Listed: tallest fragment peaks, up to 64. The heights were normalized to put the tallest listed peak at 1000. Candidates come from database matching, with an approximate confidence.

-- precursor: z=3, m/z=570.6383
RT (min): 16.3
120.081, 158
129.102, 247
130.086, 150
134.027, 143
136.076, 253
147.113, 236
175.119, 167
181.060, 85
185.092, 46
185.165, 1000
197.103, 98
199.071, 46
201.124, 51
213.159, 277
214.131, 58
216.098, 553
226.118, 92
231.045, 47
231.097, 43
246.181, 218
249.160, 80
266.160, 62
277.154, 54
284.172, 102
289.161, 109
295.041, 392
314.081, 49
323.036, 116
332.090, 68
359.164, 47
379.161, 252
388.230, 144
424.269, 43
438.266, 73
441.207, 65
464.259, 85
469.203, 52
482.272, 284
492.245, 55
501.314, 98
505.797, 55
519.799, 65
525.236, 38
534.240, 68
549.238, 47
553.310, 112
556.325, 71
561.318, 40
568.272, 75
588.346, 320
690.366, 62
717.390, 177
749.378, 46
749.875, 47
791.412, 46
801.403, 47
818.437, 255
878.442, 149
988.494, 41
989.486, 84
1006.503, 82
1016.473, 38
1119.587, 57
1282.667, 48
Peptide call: VISQYLQSTHAPTHK
Probability correct: 0.99
Calculated monoisotopic mass: 1708.8897 Da | Precursor error: +2.0 ppm | Bonds covered: 11 of 14 | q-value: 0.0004 | From protein: Poly [ADP-ribose] polymerase 2 (Parp2, O88554) | Position in protein: 357-371 | Species: Mus musculus | Neutral mass: 1708.893 Da
Annotation: 147.113 = y1, 284.172 = y2, 482.272 = y4, 553.310 = y5, 277.154 = y5^2, 690.366 = y6, 791.412 = y7, 878.442 = y8, 1006.503 = y9, 1119.587 = y10, 1282.667 = y11, 749.378 = y13^2, 213.159 = b2, 129.102 = y1-H2O, 130.086 = y1-NH3, 266.160 = y2-H2O, 464.259 = y4-H2O, 988.494 = y9-H2O, 989.486 = y9-NH3, 185.165 = a2, 379.161 = int(SQY), 492.245 = int(ISQY), 136.076 = imm(Y), 749.875 = y13^2 iso1

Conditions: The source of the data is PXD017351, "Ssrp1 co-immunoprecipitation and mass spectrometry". Sample species: Mus musculus. Anti-HA magnetic bead immunoprecipitation from cell lysates, SDS elution, SDS-PAGE, digestion and labelling; EASY-nLC 1200 coupled to Q Exactive HF-X; searched with Proteome Discoverer 2.2. Sample conditions: strain: E14 embryonic stem cells; material: cells; treatment: control: 3HA tag only (empty pCAG-3HA); extract: anti-HA immunoprecipitation. Protease for the digest: trypsin. Method used for fragmentation: HCD.